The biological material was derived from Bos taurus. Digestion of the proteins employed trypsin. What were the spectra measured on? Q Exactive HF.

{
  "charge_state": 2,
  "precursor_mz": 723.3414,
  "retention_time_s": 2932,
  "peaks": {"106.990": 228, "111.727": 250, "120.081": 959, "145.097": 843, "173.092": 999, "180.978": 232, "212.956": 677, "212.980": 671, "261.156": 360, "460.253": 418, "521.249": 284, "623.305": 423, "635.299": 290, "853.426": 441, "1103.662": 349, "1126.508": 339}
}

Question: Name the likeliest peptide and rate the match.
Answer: TAFDGTMVYAQNK
Estimated confidence: confident

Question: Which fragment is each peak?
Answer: immonium F 120.08 | a2 145.10 | b2 173.09 | y2 261.16 | y4 460.25 | y5 623.31 | y7 853.43 | y10 1126.51

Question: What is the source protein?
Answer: Dehydrogenase/reductase SDR family member 12 (DHRS12, A6QP05), residues 193 to 205.